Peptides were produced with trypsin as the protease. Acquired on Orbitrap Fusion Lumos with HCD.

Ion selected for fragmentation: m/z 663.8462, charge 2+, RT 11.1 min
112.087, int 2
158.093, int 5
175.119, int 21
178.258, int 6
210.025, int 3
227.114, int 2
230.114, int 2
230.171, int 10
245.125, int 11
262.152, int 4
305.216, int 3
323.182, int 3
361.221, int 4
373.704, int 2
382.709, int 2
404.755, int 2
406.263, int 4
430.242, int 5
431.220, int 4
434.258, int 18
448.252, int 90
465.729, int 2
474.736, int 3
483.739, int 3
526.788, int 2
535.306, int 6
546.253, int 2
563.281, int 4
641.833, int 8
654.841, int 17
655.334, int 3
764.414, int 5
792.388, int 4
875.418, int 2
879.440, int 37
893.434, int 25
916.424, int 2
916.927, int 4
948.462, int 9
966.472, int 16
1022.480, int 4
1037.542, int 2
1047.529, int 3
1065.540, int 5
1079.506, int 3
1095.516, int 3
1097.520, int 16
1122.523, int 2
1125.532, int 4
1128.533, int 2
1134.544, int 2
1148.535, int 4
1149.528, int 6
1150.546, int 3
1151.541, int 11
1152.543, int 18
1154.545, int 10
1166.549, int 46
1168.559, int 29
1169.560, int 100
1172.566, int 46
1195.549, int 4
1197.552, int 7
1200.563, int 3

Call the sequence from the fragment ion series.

Neutral mass 1325.678 Da (precursor m/z 663.8462, 2+).

y ions read from the C-terminal end; the starting point is water plus a proton (19.018):
y1 175.119: +156.101 = R
y2 262.152: +87.033 = S
y3 361.221: +99.069 = V
y4 448.252: +87.031 = S
y5 563.281: +115.029 = D
y7 792.388: +229.107 = a gap that may be Q + T (this step gives no order)
y8 893.434: +101.046 = T
Taking the last y ion from MH+ leaves 433.25 = E with the terminal +304.21

b series read N-terminus first; origin at a proton (1.007):
b1 434.258: +433.251 = E with the terminal +304.21
b2 535.306: +101.048 = T
b4 764.414: +229.108 = a gap that may be Q + T (this step gives no order)
b5 879.440: +115.026 = D
b6 966.472: +87.032 = S
b7 1065.540: +99.068 = V
From the end of the b ladder to the whole peptide (MH+, less water): 243.13 = a gap that may be R + S (this step gives no order)

Combined: (tmtpro)-ET<229.108>DSVSR. These steps give only the mass of each gap.

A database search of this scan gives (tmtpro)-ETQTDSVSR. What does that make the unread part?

QT weighs 229.106, for the gap of 229.108.
Whole peptide: calculated 1325.675 Da, measured 1325.678.

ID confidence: very high
Annotation:
y4+: 448.252
b5+: 879.440
y8+: 893.434
y1+: 175.119
b1+: 434.258
precursor-H2O++: 654.841
b6+: 966.472
y2-NH3+: 245.125
b6-H2O+: 948.462
b2+: 535.306
b7+: 1065.540
b4+: 764.414
y1-NH3+: 158.093
y4-H2O+: 430.242
y7+: 792.388
y5+: 563.281
y2+: 262.152
a1+: 406.263
y3+: 361.221
b7-H2O+: 1047.529
cleaved tag: 305.216
precursor-NH3++: 655.334
a7+: 1037.542
R-NH3 immonium: 112.087
int. TQ: 230.114
y8-H2O+: 875.418
y5-NH3+: 546.253